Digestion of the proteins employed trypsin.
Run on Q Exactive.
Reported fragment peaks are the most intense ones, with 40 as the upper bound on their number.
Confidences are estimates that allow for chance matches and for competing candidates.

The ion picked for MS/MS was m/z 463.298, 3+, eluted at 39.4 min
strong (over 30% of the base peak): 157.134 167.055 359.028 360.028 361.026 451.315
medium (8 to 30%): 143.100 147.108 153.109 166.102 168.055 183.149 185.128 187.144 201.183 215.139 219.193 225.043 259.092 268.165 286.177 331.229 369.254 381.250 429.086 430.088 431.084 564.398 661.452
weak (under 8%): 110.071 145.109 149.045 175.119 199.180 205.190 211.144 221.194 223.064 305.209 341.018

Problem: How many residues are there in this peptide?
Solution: Its length is 11 residues.

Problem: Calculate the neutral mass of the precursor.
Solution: The value is 1386.872 Da, the product of (m/z − 1.00728) and 3.

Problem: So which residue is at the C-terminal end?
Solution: K, lysine.

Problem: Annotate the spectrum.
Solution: 451.315 -> y1 +K(itraq8), 564.398 -> y2 +L, 661.452 -> y3 +P, 331.229 -> y3 2+, 185.128 -> b2 +AL, 286.177 -> b3 +T, 268.165 -> b3-H2O, 381.250 -> b4-H2O, 157.134 -> a2, 305.209 -> whole tag

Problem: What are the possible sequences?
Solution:
1. ALTLIAGSPLK(itraq8), confident, 99%

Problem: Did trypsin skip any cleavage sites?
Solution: None were missed.